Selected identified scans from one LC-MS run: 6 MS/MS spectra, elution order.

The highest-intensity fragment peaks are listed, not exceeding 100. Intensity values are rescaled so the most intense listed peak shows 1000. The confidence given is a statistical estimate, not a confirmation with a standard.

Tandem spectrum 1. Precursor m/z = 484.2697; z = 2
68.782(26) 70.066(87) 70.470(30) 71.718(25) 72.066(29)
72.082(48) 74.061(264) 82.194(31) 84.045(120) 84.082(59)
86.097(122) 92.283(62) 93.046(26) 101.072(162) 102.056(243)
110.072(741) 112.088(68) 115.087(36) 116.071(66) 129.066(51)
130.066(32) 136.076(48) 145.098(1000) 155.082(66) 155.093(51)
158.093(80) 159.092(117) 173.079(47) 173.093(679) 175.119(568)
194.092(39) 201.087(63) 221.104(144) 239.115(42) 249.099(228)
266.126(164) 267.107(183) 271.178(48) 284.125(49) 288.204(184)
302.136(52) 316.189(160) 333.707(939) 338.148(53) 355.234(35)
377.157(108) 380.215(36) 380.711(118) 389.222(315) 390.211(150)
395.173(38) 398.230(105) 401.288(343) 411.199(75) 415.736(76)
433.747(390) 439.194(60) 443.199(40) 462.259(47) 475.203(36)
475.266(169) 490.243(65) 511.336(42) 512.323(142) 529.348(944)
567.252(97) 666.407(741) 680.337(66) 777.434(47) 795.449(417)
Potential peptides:
  TAEHQLLR (confidence 99%)
PTMs: none; Order not shown by the fragments: none
Labelled peaks: {"74.061": "a1", "84.045": "immonium E-H2O", "86.097": "immonium L/I", "101.072": "immonium Q", "102.056": "immonium E", "110.072": "immonium H", "112.088": "immonium R-NH3", "145.098": "a2", "155.082": "b2-H2O", "158.093": "y1-NH3", "173.093": "b2", "175.119": "y1", "201.087": "int. AE", "239.115": "int. EH-CO", "249.099": "int. EH-H2O", "266.126": "int. HQ", "267.107": "int. EH", "271.178": "y2-NH3", "288.204": "y2", "302.136": "b3", "333.707": "y5++", "338.148": "int. AEH", "355.234": "int. QLL", "389.222": "y6-H2O++", "398.230": "y6++", "401.288": "y3", "411.199": "a4", "433.747": "y7++", "439.194": "b4", "475.266": "parent-H2O++", "511.336": "y4-H2O", "512.323": "y4-NH3", "529.348": "y4", "567.252": "b5", "666.407": "y5", "680.337": "b6", "777.434": "y6-H2O", "795.449": "y6"}

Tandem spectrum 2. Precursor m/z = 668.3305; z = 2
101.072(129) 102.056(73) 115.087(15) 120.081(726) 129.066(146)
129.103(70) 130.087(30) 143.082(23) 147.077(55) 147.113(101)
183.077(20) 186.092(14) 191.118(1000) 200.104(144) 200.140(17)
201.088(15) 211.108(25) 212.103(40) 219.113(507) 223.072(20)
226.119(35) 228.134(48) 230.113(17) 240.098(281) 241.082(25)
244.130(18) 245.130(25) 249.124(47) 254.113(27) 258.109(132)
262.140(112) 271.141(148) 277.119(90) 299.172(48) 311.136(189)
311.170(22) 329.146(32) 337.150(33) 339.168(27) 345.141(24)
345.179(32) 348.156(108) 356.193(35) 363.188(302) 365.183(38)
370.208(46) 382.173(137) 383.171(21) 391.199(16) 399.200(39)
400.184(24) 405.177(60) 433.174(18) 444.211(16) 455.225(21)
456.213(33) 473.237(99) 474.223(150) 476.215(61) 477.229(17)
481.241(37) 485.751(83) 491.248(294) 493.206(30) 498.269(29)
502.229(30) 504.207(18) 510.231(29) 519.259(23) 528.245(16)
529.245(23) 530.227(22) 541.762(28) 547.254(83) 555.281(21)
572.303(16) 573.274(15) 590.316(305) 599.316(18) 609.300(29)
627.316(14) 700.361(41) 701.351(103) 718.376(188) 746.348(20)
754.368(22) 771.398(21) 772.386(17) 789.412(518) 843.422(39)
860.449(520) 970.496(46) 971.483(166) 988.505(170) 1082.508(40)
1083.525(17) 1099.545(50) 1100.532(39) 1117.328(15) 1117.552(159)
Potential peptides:
  AFEQAAQVQTDK (confidence 99%)
PTMs: none; Order not shown by the fragments: A1-F2
Labelled peaks: {"101.072": "immonium Q", "102.056": "immonium E", "115.087": "int. AA-CO", "120.081": "immonium F", "129.103": "y1-H2O", "130.087": "y1-NH3", "143.082": "int. AA", "147.113": "y1", "191.118": "a2", "200.104": "int. QA", "200.140": "int. QV-CO", "212.103": "int. QT-H2O", "219.113": "b2", "228.134": "int. QV", "230.113": "int. QT", "240.098": "int. EQ-H2O", "244.130": "y2-H2O", "249.124": "int. FE-CO", "258.109": "int. EQ", "262.140": "y2", "271.141": "int. QAA", "277.119": "int. FE", "299.172": "int. AQV", "311.136": "int. EQA-H2O", "329.146": "int. EQA", "345.141": "int. QTD", "345.179": "y3-H2O", "348.156": "b3", "356.193": "int. QVQ", "363.188": "y3", "370.208": "int. AAQV", "399.200": "int. QAAQ", "400.184": "int. EQAA", "405.177": "int. FEQ", "444.211": "int. VQTD", "473.237": "y4-H2O", "474.223": "y4-NH3", "476.215": "b4", "485.751": "y9-H2O++", "491.248": "y4", "519.259": "a5", "529.245": "b5-H2O", "530.227": "b5-NH3", "547.254": "b5", "572.303": "y5-H2O", "590.316": "y5", "700.361": "y6-H2O", "701.351": "y6-NH3", "718.376": "y6", "746.348": "b7", "771.398": "y7-H2O", "772.386": "y7-NH3", "789.412": "y7", "843.422": "y8-NH3", "860.449": "y8", "970.496": "y9-H2O", "971.483": "y9-NH3", "988.505": "y9", "1099.545": "y10-H2O", "1100.532": "y10-NH3", "1117.552": "y10"}

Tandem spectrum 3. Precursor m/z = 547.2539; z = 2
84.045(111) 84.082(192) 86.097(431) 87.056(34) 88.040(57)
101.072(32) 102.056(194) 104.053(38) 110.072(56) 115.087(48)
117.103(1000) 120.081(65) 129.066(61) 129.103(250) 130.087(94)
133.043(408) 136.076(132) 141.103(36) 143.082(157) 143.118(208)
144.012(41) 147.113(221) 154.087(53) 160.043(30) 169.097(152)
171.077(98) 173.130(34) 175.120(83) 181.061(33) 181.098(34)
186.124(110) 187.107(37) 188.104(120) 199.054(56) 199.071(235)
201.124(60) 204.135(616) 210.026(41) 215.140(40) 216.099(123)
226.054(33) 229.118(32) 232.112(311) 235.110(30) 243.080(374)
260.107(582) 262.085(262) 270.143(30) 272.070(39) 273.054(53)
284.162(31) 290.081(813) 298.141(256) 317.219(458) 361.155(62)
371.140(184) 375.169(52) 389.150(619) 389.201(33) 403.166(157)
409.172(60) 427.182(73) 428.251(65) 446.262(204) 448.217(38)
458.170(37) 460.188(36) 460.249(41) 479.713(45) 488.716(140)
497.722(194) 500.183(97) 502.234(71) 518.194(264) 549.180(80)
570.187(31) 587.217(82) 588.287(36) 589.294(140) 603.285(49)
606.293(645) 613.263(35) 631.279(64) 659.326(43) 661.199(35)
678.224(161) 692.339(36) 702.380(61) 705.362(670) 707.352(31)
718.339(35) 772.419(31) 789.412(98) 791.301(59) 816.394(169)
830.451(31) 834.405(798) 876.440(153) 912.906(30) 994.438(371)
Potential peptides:
  VC[Carbamidomethyl]EVC[Carbamidomethyl]EIGK (confidence 99%)
PTMs: carbamidomethylation on C2 and carbamidomethylation on C5; Order not shown by the fragments: none
Labelled peaks: {"84.045": "immonium E-H2O", "84.082": "immonium K-NH3", "86.097": "immonium L/I", "102.056": "immonium E", "129.103": "y1-H2O", "130.087": "y1-NH3", "133.043": "immonium C(cam)", "147.113": "y1", "186.124": "y2-H2O", "187.107": "y2-NH3", "201.124": "int. EV-CO", "204.135": "y2", "229.118": "int. EV", "232.112": "a2", "260.107": "b2", "262.085": "int. C[Carbamidomethyl]E-CO", "272.070": "int. C[Carbamidomethyl]E-H2O", "290.081": "int. C[Carbamidomethyl]E", "317.219": "y3", "361.155": "a3", "371.140": "b3-H2O", "389.150": "b3", "403.166": "int. C[Carbamidomethyl]EI", "428.251": "y4-H2O", "446.262": "y4", "460.188": "int. C[Carbamidomethyl]EIG", "488.716": "y8-H2O++", "497.722": "y8++", "502.234": "int. VC[Carbamidomethyl]EI", "518.194": "int. EVC[Carbamidomethyl]E", "549.180": "int. C[Carbamidomethyl]EVC[Carbamidomethyl]", "588.287": "y5-H2O", "606.293": "y5", "705.362": "y6", "816.394": "y7-H2O", "834.405": "y7", "994.438": "y8"}

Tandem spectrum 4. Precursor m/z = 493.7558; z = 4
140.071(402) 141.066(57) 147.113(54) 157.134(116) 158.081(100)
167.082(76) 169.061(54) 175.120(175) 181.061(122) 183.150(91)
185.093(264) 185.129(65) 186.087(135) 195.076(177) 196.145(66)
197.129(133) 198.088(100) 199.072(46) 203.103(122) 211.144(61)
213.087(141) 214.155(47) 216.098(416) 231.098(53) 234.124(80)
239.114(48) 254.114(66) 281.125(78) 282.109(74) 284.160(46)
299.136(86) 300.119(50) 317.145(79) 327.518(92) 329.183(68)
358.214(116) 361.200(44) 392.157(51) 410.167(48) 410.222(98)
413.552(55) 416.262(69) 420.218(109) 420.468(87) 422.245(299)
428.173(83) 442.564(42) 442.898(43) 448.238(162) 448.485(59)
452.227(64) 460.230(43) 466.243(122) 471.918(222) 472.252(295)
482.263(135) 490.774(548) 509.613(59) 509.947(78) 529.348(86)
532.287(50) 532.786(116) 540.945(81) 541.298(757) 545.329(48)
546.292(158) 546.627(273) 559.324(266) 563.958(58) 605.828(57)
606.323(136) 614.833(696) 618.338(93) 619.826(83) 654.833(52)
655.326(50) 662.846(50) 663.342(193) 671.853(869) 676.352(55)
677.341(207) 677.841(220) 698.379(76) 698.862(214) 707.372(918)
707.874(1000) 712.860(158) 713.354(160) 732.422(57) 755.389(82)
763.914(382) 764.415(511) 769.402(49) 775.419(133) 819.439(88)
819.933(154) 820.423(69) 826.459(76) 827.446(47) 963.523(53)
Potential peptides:
  ETSQLANFTHQRPSISR (confidence 99%)
PTMs: none; Order not shown by the fragments: E1-T2, S3-Q4, P13-S16
Labelled peaks: {"157.134": "int. LA-CO", "167.082": "int. PS-H2O", "175.120": "y1", "185.093": "int. PS", "185.129": "int. LA", "186.087": "int. AN", "198.088": "int. SQ-H2O", "203.103": "a2", "213.087": "b2-H2O", "216.098": "int. SQ", "231.098": "b2", "239.114": "int. TH", "299.136": "int. TSQ-H2O", "300.119": "b3-H2O", "317.145": "int. TSQ", "327.518": "y8+++", "329.183": "int. SQL", "358.214": "y6++", "361.200": "y9+++", "410.222": "y10+++", "422.245": "y7++", "448.238": "y11+++", "471.918": "y12+++", "472.252": "y12+++ isotope", "482.263": "y8-NH3++", "490.774": "y8++", "509.613": "y13+++", "509.947": "y13+++ isotope", "532.287": "y9-H2O++", "532.786": "y9-NH3++", "541.298": "y9++", "559.324": "y5", "605.828": "y10-H2O++", "606.323": "y10-NH3++", "614.833": "y10++", "662.846": "y11-H2O++", "663.342": "y11-NH3++", "671.853": "y11++", "698.862": "y12-NH3++", "707.372": "y12++", "707.874": "y12++ isotope", "763.914": "y13++", "764.415": "y13++ isotope", "826.459": "y7-NH3", "963.523": "y8-NH3"}

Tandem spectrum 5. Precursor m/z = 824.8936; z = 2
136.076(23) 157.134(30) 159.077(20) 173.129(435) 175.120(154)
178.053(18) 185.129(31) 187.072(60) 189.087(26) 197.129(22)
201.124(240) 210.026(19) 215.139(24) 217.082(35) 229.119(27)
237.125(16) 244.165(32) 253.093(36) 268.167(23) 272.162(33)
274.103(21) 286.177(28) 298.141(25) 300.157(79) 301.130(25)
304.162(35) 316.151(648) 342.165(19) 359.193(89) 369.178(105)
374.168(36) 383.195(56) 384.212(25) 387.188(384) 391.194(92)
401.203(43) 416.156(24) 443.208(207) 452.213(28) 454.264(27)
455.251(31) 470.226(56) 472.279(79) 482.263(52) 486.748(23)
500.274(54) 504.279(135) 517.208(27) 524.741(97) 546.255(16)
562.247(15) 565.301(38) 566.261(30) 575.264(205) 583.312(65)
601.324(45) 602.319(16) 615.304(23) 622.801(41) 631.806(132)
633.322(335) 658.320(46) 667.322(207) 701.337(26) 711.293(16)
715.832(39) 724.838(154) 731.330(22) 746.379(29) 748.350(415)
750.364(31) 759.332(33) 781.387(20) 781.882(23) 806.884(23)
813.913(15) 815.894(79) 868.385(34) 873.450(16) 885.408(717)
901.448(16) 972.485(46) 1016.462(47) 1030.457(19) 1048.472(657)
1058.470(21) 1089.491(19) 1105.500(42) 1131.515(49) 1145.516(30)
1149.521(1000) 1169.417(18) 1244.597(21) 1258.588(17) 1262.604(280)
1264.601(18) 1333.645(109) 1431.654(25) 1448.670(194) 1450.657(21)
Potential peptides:
  SLDALTYHDELSER (confidence 99%)
PTMs: none; Order not shown by the fragments: none
Labelled peaks: {"136.076": "immonium Y", "157.134": "int. AL-CO", "159.077": "int. DA-CO", "173.129": "a2", "175.120": "y1", "185.129": "int. AL", "187.072": "int. DA", "189.087": "int. SE-CO", "197.129": "int. LT-H2O", "201.124": "b2", "215.139": "int. LT", "217.082": "int. SE", "229.119": "int. LD", "253.093": "int. HD", "268.167": "int. ALT-H2O", "286.177": "int. ALT", "298.141": "b3-H2O", "300.157": "int. LDA", "301.130": "int. YH", "304.162": "y2", "316.151": "b3", "359.193": "a4", "369.178": "b4-H2O", "374.168": "y3-NH3", "387.188": "b4", "391.194": "y3", "401.203": "int. DALT", "416.156": "int. YHD", "443.208": "y7++", "472.279": "a5", "482.263": "b5-H2O", "500.274": "b5", "504.279": "y4", "517.208": "int. TYHD", "524.741": "y8++", "566.261": "y9-H2O++", "575.264": "y9++", "583.312": "b6-H2O", "601.324": "b6", "622.801": "y10-H2O++", "631.806": "y10++", "633.322": "y5", "658.320": "y11-H2O++", "667.322": "y11++", "715.832": "y12-H2O++", "724.838": "y12++", "731.330": "y6-NH3", "746.379": "b7-H2O", "748.350": "y6", "781.387": "y13++", "781.882": "y13++ isotope", "815.894": "parent-H2O++", "868.385": "y7-NH3", "873.450": "a8", "885.408": "y7", "901.448": "b8", "1016.462": "b9", "1030.457": "y8-H2O", "1048.472": "y8", "1131.515": "y9-H2O", "1145.516": "b10", "1149.521": "y9", "1244.597": "y10-H2O", "1258.588": "b11", "1262.604": "y10", "1333.645": "y11", "1431.654": "y12-NH3", "1448.670": "y12"}

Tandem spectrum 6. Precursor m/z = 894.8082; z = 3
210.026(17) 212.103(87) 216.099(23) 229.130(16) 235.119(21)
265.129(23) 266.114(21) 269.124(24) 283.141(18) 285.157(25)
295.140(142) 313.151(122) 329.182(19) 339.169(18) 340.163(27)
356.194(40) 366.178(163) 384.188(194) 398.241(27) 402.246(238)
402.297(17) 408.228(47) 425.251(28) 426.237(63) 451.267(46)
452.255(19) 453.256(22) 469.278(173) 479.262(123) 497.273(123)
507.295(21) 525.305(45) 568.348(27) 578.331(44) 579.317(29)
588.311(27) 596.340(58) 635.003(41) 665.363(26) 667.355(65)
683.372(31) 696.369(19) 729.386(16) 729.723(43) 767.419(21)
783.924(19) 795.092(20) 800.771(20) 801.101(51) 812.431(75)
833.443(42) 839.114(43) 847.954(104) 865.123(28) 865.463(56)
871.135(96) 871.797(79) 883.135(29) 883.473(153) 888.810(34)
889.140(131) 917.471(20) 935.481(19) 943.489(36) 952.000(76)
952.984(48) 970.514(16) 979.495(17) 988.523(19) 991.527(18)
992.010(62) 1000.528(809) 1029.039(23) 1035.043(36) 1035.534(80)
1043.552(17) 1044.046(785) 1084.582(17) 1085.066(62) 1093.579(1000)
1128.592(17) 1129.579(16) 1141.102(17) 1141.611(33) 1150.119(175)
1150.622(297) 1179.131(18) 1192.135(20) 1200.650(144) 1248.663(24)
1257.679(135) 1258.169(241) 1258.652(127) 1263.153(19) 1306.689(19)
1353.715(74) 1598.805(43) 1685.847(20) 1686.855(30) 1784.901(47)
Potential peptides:
  APNTIVSPHAAGGRPQGAEGLIADNLR (confidence 98%)
PTMs: none; Order not shown by the fragments: G13-R14, P15-Q16, G17-L21, A23-D24, N25-R27
Labelled peaks: {"212.103": "int. PN", "216.099": "int. NT", "235.119": "int. PH", "265.129": "b3-H2O", "266.114": "b3-NH3", "283.141": "b3", "295.140": "int. PNT-H2O", "313.151": "int. PNT", "329.182": "int. NTI", "356.194": "a4", "366.178": "b4-H2O", "384.188": "b4", "402.246": "y3", "426.237": "int. PNTI", "469.278": "a5", "479.262": "b5-H2O", "497.273": "b5", "525.305": "int. PNTIV", "568.348": "a6", "578.331": "b6-H2O", "579.317": "b6-NH3", "588.311": "y5", "596.340": "b6", "665.363": "b14++", "683.372": "b7", "783.924": "y15++", "812.431": "y16++", "847.954": "y17++", "871.135": "y26+++", "883.473": "y18++", "888.810": "parent-H2O+++", "889.140": "parent-NH3+++", "943.489": "y19-NH3++", "952.000": "y19++", "970.514": "b10-H2O", "988.523": "b10", "991.527": "b21++", "992.010": "y20-NH3++", "1035.043": "y21-H2O++", "1035.534": "y21-NH3++", "1044.046": "y21++", "1084.582": "y22-H2O++", "1085.066": "y22-NH3++", "1093.579": "y22++", "1128.592": "y11", "1141.102": "b24++", "1141.611": "y23-NH3++", "1150.119": "y23++", "1150.622": "y23++ isotope", "1192.135": "y24-NH3++", "1200.650": "y24++", "1248.663": "y25-H2O++", "1257.679": "y25++", "1353.715": "y13"}

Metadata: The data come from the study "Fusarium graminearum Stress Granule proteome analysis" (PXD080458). This one is from Fusarium graminearum. Experimental condition: extract: stress granule-enriched fraction. Enzyme: trypsin. Instrument for these spectra: Q Exactive.